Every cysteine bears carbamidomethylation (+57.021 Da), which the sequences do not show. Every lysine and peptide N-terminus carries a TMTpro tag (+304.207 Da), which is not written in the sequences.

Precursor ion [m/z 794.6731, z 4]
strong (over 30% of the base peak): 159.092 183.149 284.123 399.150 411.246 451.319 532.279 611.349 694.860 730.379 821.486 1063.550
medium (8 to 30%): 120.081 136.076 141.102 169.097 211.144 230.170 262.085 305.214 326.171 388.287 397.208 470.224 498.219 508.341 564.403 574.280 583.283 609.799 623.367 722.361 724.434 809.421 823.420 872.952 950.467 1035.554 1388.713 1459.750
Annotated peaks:
b10++: 730.379
internal-PADD: 399.150
y4: 821.486
Imm-W: 159.092
b9++: 694.860
y1: 451.319
y2: 611.349
internal-IP-CO: 183.149
y4++: 411.246
b6: 1063.550
b6++: 532.279
internal-PAD: 284.123
b11++: 823.420
internal-IP: 211.144
internal-PADDV: 498.219
internal-PLD: 326.171
y3: 724.434
b12++: 872.952
intact tag: 305.214
internal-PA: 169.097
internal-PLDAW: 583.283
b5: 950.467
internal-PLDA: 397.208
b9: 1388.713
a6: 1035.554
b10: 1459.750
internal-PA-CO: 141.102
Top candidate: RCEEAIPLDAWVPADDVLPLCK
ID confidence: probable, 90%
Other contenders: nothing close
PTMs: only the fixed ones
Precursor mass error: -2.2 ppm
Cleavages seen: 10 of 21
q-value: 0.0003
Residues the ladder does not order: R1-A5, P7-D9, P13-L18

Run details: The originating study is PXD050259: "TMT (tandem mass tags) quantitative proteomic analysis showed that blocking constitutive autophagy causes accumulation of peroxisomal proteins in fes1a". Origin (species): Arabidopsis thaliana. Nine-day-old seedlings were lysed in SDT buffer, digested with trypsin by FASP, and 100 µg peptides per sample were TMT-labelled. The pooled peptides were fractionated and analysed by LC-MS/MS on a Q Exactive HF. The sample: material: seedlings; medium: MS solid medium. Digestion: trypsin. Setup: Q Exactive HF, HCD.